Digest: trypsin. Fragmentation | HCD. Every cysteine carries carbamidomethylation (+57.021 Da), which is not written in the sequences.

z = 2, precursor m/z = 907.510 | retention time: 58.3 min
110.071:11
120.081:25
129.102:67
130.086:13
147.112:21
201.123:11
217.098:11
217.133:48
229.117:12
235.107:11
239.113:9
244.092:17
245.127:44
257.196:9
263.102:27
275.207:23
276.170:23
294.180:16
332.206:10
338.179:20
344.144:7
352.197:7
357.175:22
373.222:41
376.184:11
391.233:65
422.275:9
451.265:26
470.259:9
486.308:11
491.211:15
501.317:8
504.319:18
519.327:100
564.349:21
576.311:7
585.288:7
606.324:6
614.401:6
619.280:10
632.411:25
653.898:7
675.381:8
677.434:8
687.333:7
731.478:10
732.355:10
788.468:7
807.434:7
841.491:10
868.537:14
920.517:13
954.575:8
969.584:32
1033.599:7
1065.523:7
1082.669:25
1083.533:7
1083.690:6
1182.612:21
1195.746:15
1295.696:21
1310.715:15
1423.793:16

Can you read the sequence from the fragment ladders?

Precursor m/z 907.510 at 2+ works out to 1813.005 Da neutral mass.

y series, reading in from the C-terminus, initial value water plus a proton (19.018):
y1 147.112: +128.094 = K
y2 275.207: +128.095 = K
y3 422.275: +147.068 = F
y4 519.327: +97.052 = P
y5 632.411: +113.084 = L/I
y6 731.478: +99.067 = V
y7 868.537: +137.059 = H
y8 969.584: +101.047 = T
y9 1082.669: +113.085 = L/I
y10 1195.746: +113.077 = L/I
What is left from the last y ion to MH+: 618.27 = a gap (residues unknown)

b ladder as read from the N-terminus, with a proton (1.007) as the base:
b2 263.102: +262.095 = possibly D + F, or M + M (order not shown)
b3 376.184: +113.082 = L/I
b4 491.211: +115.027 = D
b6 732.355: +241.144 = possibly L/I + Q (order not shown)
b 1083.533: +351.178 = a gap (residues unknown)
b 1182.612: +99.079 = V
b 1295.696: +113.084 = L/I

From b 491.211, y 1195.746 and the neutral mass: 128.06 = Q

The steps fix (262.095 Da)LDQLLTHVLPFKK, where a mass stands for residues that they leave open. I and L are not distinguished.

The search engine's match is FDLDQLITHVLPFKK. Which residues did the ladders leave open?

Gap 262.095 -> FD (262.095)
Peptide mass: 1813.014 Da (calculated).

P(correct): 99%
Assigned peaks: 519.327 (y4), 129.102 (y1-H2O), 217.133 (int. PF-CO), 245.127 (int. PF), 373.222 (int. PFK), 969.584 (y8), 263.102 (b2), 451.265 (int. ITHV), 120.081 (Imm-F), 1082.669 (y9), 632.411 (y5), 276.170 (int. FK), 275.207 (y2), 357.175 (int. LDQ), 1182.612 (b10), 1295.696 (b11), 147.112 (y1), 338.179 (int. THV), 244.092 (int. DQ), 491.211 (b4), 1195.746 (y10), 868.537 (y7), 130.086 (y1-NH3), 229.117 (int. DL), 110.071 (Imm-H), 376.184 (b3), 201.123 (int. DL-CO), 486.308 (int. LPFK), 235.107 (a2), 731.478 (y6), 732.355 (b6), 239.113 (int. TH), 422.275 (y3), 257.196 (y2-H2O), 470.259 (int. LDQL), 501.317 (y4-H2O), 653.898 (y11-NH3²⁺), 352.197 (int. ITH), 344.144 (int. DLD), 1065.523 (b9-H2O), 1083.533 (b9)